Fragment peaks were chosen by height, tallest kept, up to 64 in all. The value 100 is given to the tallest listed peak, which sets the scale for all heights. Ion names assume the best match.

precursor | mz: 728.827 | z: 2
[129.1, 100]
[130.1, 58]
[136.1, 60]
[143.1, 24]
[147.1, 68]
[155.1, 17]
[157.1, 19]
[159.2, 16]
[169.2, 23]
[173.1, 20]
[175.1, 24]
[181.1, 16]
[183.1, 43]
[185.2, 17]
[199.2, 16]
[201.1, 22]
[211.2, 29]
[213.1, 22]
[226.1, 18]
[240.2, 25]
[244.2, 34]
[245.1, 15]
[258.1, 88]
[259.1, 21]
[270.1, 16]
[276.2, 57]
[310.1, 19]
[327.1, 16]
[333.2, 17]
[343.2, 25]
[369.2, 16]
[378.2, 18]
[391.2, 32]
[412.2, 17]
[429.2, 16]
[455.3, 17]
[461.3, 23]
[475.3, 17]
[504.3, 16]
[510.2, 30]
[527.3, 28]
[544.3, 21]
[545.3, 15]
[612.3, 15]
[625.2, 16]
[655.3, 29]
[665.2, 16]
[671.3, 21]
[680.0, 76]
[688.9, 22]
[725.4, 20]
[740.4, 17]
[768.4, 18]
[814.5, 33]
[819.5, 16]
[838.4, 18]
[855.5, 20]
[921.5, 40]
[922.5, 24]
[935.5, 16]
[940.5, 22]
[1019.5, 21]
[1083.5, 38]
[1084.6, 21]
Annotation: a1 or y1-H2O 129.1, y2-H2O 258.1, precursor-H3PO4²⁺ 680.0, y1 147.1, y2 276.2, b9-H3PO4 1083.5, y3 391.2, b3 510.2, b5-H3PO4 655.3, b4-H3PO4 527.3, b2 343.2, b9-H3PO4 13C 1084.6, b7-H3PO4 855.5, b6-H3PO4 768.4, a6 838.4, b3-H3PO4 412.2, imm. W 159.2, b7-H2O 935.5, b4 625.2, y4 504.3
Leading candidate: RWS(ph)DQLSLDEK (prob. 95%)
Modified residues: phosphorylation on S3
Elemental formula: C59H94N17O24P
Monoisotopic mass: 1455.6395 Da
Protein match: WD repeat and FYVE domain-containing protein 3 (Wdfy3, Q6VNB8)
Measured neutral mass: 1455.639 Da

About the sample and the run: The specimen is from Mus musculus. Note that the instrument was Orbitrap Fusion Lumos. Fragment tolerance: 0.5 m/z.